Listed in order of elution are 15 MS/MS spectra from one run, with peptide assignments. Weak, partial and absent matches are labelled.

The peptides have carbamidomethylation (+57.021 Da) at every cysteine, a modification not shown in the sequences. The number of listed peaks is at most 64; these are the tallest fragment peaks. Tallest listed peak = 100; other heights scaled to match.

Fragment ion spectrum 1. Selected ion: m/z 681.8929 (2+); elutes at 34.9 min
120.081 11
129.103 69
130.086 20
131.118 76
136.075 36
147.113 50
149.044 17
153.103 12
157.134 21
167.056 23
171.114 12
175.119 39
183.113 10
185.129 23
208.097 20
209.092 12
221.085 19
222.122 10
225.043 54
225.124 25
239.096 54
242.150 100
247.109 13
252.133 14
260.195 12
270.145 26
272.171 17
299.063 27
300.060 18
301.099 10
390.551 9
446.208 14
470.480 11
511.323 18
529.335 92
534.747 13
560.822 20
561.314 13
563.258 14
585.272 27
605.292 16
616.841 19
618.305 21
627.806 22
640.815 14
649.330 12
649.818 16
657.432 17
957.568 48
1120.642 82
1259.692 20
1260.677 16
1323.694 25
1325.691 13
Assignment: IQYGGSVKPATIK via the M+1 peak - 99%
Labelled peaks: 242.150 = b2 | 529.335 = y5 | 1120.642 = y11 | 129.103 = y1-H2O | 147.113 = y1 | 957.568 = y10 | 136.075 = imm Y | 270.145 = PAT internal | 225.124 = b2-NH3 | 130.086 = y1-NH3 | 560.822 = y11++ | 511.323 = y5-H2O | 657.432 = y6 | 252.133 = PAT-H2O internal | 260.195 = y2

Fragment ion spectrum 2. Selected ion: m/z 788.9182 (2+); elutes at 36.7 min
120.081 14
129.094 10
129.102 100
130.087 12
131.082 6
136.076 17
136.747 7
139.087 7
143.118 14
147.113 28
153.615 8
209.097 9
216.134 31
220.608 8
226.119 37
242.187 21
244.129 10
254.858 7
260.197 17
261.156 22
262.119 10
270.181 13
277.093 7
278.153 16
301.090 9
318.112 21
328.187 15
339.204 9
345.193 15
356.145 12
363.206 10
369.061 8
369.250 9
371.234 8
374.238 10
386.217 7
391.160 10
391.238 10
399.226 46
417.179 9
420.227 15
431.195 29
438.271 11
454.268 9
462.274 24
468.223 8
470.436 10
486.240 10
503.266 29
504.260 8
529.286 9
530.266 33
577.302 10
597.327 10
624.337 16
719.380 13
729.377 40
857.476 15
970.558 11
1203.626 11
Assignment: SKFNEIKPEELNK via the M+1 peak - 85%; else none of these - 15%
Labelled peaks: 129.102 = y1-H2O | 729.377 = y6 | 216.134 = b2 | 147.113 = y1 | 261.156 = y2 | 345.193 = b3-H2O | 857.476 = y7 | 120.081 = imm F | 719.380 = b6 | 356.145 = PEE internal | 130.087 = y1-NH3 | 970.558 = y8 | 244.129 = y2-NH3 | 374.238 = y3 | 363.206 = b3 | 391.160 = FNE internal

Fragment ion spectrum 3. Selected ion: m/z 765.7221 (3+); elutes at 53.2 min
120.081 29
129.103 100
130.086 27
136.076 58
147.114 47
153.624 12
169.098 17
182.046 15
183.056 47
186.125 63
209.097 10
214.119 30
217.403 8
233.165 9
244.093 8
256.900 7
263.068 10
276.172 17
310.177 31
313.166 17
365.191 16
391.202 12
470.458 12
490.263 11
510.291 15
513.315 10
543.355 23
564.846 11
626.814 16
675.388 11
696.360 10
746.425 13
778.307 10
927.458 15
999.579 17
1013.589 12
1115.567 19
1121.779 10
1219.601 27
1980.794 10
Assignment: NVLNHIQKEEQQHGESIYK via the M+1 peak - 90%
Labelled peaks: 129.103 = y1-H2O | 186.125 = a2 | 136.076 = imm Y | 147.114 = y1 | 310.177 = y2 | 214.119 = b2 | 130.086 = y1-NH3 | 365.191 = LNH internal | 510.291 = y4 | 927.458 = y15++ | 696.360 = y6

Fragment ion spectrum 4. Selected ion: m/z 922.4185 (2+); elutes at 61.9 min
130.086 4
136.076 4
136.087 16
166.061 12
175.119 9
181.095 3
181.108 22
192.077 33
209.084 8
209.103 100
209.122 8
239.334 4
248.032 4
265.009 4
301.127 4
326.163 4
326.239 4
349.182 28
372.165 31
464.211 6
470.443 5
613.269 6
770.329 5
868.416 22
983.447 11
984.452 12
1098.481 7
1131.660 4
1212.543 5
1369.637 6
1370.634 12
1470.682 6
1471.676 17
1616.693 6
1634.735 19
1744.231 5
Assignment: AHYTGTLDDGTVFDSSR via the M+2 peak - 99%
Labelled peaks: 209.103 = b2 | 372.165 = b3 | 349.182 = y3 | 181.108 = a2 | 868.416 = y8 | 1471.676 = y14 M+1 | 1370.634 = y13 M+1 | 984.452 = y9 M+1 | 983.447 = y9 | 175.119 = y1 | 1098.481 = y10 | 1369.637 = y13 | 1616.693 = y15-NH3 | 1470.682 = y14 | 464.211 = y4 | 613.269 = b6-H2O | 301.127 = HY internal | 136.076 = imm Y

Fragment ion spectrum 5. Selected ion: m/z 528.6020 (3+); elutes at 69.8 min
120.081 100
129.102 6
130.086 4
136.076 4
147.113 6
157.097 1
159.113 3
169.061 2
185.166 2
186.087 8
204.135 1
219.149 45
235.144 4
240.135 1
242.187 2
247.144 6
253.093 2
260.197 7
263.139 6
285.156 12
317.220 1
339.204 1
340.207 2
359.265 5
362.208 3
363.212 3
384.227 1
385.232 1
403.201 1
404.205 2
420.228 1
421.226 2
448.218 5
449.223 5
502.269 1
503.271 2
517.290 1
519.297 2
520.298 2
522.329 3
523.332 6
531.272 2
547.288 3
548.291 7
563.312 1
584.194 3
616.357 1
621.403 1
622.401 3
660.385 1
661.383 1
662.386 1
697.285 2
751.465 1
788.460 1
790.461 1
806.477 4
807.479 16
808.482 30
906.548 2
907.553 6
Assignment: N(deam)HSDEIVGATEIIGK - 85%; else none of these - 15%
Labelled peaks: 147.113 = y1 | 129.102 = y1-H2O | 130.086 = y1-NH3 | 584.194 = b5 | 159.113 = y3++ | 253.093 = b2 | 697.285 = b6 | 788.460 = y8 | 317.220 = y3 | 204.135 = y2 | 660.385 = y6

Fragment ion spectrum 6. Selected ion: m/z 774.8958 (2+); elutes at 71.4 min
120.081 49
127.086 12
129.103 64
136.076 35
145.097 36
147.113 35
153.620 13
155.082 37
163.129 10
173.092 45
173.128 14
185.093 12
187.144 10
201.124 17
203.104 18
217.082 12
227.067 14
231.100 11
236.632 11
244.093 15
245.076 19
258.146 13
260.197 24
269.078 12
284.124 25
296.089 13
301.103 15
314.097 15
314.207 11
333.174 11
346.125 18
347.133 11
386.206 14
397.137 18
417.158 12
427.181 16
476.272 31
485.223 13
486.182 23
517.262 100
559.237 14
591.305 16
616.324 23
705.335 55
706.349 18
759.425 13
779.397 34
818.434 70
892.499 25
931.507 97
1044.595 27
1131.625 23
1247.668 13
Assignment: ATEDSIIINDSEIK via the M+1 peak - 99%
Labelled peaks: 931.507 = y8 | 818.434 = y7 | 129.103 = y1-H2O | 705.335 = y6 | 173.092 = b2 | 155.082 = b2-H2O | 145.097 = a2 | 147.113 = y1 | 476.272 = y4 | 1044.595 = y9 | 284.124 = b3-H2O | 260.197 = y2 | 486.182 = b5-H2O | 1131.625 = y10 | 245.076 = ED internal | 346.125 = TED internal | 201.124 = SI internal | 591.305 = y5 | 173.128 = SI-CO internal | 227.067 = ED-H2O internal | 217.082 = SE internal | 417.158 = b4 | 314.207 = SII internal

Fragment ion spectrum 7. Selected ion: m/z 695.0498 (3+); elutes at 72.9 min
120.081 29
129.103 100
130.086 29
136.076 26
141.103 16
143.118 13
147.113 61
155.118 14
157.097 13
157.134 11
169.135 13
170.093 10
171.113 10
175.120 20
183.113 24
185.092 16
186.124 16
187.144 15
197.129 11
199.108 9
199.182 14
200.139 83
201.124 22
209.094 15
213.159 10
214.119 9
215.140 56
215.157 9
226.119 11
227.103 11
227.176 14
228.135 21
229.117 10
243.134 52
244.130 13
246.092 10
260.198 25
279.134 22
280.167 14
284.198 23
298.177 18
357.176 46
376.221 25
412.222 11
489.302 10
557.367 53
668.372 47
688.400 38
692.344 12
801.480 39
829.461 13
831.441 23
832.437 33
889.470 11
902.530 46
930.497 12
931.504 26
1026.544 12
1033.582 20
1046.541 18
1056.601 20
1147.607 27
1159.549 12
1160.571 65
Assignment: KDYGLNVVHGQNTVPSIIK via the M+1 peak - 90%
Labelled peaks: 129.103 = y1-H2O | 147.113 = y1 | 557.367 = y5 | 130.086 = y1-NH3 | 136.076 = imm Y | 260.198 = y2 | 1056.601 = y10 | 187.144 = y3++ | 829.461 = y16-H2O++ | 244.130 = b2 | 1026.544 = b9 | 227.103 = b2-NH3 | 226.119 = b2-H2O | 889.470 = b8

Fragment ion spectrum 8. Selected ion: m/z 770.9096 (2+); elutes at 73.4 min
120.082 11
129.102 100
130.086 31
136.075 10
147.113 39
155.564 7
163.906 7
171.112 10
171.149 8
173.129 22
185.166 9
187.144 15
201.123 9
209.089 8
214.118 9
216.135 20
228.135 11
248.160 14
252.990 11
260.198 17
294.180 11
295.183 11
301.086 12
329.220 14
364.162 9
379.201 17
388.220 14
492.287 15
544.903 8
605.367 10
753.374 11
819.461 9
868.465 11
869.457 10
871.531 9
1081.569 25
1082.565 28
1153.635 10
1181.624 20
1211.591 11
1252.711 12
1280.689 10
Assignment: SKLDNYDVIIMTK via the M+1 peak - 99%
Labelled peaks: 129.102 = y1-H2O | 147.113 = y1 | 130.086 = y1-NH3 | 216.135 = b2 | 379.201 = y3 | 492.287 = y4 | 329.220 = b3 | 248.160 = y2 | 1211.591 = y10 | 605.367 = y5 | 136.075 = imm Y | 819.461 = y7

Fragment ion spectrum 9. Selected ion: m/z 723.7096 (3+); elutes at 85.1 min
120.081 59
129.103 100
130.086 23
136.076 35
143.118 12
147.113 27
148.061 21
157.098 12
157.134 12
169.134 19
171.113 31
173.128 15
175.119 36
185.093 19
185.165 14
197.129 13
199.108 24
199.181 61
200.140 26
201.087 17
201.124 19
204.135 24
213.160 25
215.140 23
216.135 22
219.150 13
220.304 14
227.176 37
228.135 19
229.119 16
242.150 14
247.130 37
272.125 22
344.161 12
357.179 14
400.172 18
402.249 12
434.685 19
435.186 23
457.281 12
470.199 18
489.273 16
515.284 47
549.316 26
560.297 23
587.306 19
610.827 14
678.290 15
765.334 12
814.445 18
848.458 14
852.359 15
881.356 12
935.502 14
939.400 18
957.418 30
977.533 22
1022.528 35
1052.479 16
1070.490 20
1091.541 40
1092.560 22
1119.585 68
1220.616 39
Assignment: KSEELPYTISEFTKPVDGK via the M+1 peak - 65%; else none of these - 35%
Labelled peaks: 129.103 = y1-H2O | 120.081 = imm F | 515.284 = y5 | 136.076 = imm Y | 147.113 = y1 | 204.135 = y2 | 199.108 = b2-NH3 | 130.086 = y1-NH3 | 216.135 = b2 | 587.306 = b5 | 610.827 = y11++

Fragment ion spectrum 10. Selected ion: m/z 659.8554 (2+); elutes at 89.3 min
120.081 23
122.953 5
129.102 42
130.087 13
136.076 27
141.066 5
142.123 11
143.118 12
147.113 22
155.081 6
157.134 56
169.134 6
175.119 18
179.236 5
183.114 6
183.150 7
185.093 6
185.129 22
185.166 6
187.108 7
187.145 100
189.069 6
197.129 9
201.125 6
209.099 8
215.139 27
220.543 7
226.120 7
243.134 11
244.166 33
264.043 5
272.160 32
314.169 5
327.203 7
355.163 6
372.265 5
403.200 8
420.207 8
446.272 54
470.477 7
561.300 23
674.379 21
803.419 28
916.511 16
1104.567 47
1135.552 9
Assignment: TIGMIELN(deam)SIAR - 99%
Labelled peaks: 187.145 = a2 | 157.134 = IA-CO internal | 446.272 = y4 | 1104.567 = y10 | 244.166 = a3 | 272.160 = b3 | 803.419 = y7 | 215.139 = b2 | 561.300 = y5 | 185.129 = IA internal | 674.379 = y6 | 175.119 = y1 | 916.511 = y8 | 243.134 = IE internal | 197.129 = b2-H2O | 403.200 = b4 | 201.125 = SI internal | 183.114 = SI-H2O internal | 189.069 = GM internal

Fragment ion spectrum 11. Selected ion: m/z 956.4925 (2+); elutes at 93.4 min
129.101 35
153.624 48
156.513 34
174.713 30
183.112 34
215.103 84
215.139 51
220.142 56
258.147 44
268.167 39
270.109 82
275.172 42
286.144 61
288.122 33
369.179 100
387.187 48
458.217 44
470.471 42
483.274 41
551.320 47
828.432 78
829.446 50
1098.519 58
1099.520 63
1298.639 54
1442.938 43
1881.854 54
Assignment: VDATIIDQQVGGYYIQK via the M+1 peak - 90%
Labelled peaks: 369.179 = b4-H2O | 215.103 = b2 | 270.109 = DAT-H2O internal | 828.432 = y7 | 286.144 = b3 | 1298.639 = y11 | 387.187 = b4 | 551.320 = y4 | 258.147 = a3 | 275.172 = y2 | 129.101 = y1-H2O | 288.122 = DAT internal

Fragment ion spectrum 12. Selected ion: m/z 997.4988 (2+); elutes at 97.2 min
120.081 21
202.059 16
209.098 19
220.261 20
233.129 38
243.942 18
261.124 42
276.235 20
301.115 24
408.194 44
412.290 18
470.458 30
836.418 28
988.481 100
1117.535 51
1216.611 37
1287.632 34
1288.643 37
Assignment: ANPYFIAVEPASCPSLTR via the M+1 peak - 60%; else none of these - 40%
Labelled peaks: 988.481 = y9 | 1117.535 = y10 | 408.194 = PYF internal | 261.124 = PY internal | 233.129 = PY-CO internal | 1216.611 = y11 | 1288.643 = y12 M+1 | 1287.632 = y12 | 120.081 = imm F

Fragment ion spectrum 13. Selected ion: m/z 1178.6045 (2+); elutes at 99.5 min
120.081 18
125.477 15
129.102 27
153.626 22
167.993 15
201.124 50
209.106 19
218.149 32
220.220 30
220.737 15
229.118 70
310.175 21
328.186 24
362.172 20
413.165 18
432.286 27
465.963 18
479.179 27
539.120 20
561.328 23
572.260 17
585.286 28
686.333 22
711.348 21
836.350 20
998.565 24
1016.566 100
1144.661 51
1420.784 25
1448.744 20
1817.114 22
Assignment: EVVFDTDEYIKPGTTVETLAK via the M+1 peak - 90%
Labelled peaks: 1016.566 = y10 | 229.118 = b2 | 1144.661 = y11 | 201.124 = a2 | 218.149 = y2 | 585.286 = PGTTVE internal | 432.286 = y4 | 479.179 = FDTD internal | 129.102 = y1-H2O | 1420.784 = y13 | 998.565 = y10-H2O | 328.186 = b3 | 561.328 = y5 | 310.175 = b3-H2O | 362.172 = VFD internal | 120.081 = imm F | 572.260 = b5-H2O

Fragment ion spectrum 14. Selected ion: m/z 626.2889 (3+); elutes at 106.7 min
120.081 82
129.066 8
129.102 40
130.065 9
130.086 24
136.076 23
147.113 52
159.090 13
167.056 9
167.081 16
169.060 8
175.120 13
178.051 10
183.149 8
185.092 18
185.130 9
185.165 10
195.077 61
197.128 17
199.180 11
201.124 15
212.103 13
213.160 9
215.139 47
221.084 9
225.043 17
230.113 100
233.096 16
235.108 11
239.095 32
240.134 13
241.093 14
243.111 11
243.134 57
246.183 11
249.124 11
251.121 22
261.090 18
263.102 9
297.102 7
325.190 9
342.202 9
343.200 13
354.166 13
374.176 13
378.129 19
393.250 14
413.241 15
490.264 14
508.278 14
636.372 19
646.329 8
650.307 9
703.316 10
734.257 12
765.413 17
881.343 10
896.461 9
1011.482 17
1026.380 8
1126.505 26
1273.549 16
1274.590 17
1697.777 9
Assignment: TQLEMFDDMEKDFVK via the M+1 peak - 99%
Labelled peaks: 230.113 = b2 | 120.081 = imm F | 147.113 = y1 | 129.102 = y1-H2O | 1126.505 = y9 | 130.086 = y1-NH3 | 378.129 = FDD internal | 636.372 = y5 | 1011.482 = y8 | 765.413 = y6 | 197.128 = y3++ | 508.278 = y4 | 490.264 = y4-H2O | 393.250 = y3 | 374.176 = LEM internal | 212.103 = b2-H2O | 343.200 = b3 | 246.183 = y2 | 896.461 = y7 | 325.190 = b3-H2O

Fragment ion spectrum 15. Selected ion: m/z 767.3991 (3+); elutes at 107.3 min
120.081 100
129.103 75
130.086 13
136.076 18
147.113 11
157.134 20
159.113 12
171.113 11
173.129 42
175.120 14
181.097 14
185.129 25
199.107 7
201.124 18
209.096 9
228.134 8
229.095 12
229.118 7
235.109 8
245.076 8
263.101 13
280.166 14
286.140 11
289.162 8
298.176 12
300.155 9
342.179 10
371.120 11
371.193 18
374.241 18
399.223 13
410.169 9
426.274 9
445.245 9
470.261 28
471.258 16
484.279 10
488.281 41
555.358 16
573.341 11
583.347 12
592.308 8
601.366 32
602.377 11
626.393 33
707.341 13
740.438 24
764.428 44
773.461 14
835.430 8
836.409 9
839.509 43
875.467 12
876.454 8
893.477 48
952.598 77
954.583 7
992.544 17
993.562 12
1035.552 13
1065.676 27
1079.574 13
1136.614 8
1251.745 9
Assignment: SIKPTVFFDEGSVEYLNNLK - 99%
Labelled peaks: 120.081 = imm F | 129.103 = y1-H2O | 893.477 = y7 | 764.428 = y6 | 173.129 = a2 | 488.281 = y4 | 626.393 = b6 | 601.366 = y5 | 136.076 = imm Y | 201.124 = b2 | 374.241 = y3 | 992.544 = y8 | 471.258 = y4-NH3 | 280.166 = PTV-H2O internal | 181.097 = PT-H2O internal | 773.461 = b7 | 130.086 = y1-NH3 | 263.101 = FD internal | 707.341 = PTVFFD internal | 1079.574 = y9 | 1035.552 = b9 | 875.467 = y7-H2O | 229.095 = NN internal | 298.176 = PTV internal | 147.113 = y1 | 171.113 = PT-CO internal | 342.179 = LNN internal | 410.169 = FFD internal | 426.274 = b4 | 445.245 = PTVF internal | 876.454 = y7-NH3 | 245.076 = DE internal | 235.109 = FD-CO internal | 1136.614 = y10 | 228.134 = LN internal | 229.118 = VE internal | 199.107 = PT internal

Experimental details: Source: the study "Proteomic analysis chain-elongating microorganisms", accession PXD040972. A chain-elongating enrichment culture dominated by Clostridium kluyveri was grown in batch bioreactors with ethanol as the only substrate (or with added acetate or butyrate) to test whether the catabolic stoichiometry shifts, for example to direct ethanol-to-hexanoate conversion. Whole-cell shotgun proteomics compared biomass from the inoculum with samples taken at the start of later metabolic phases of the ethanol-only batch, each injected in technical replicate. Sample conditions: organism: Clostridium kluyveri-dominated enrichment culture; material: cell pellet; medium: mineral medium. Proteins were digested with trypsin. Spectra were recorded on Q Exactive using HCD fragmentation.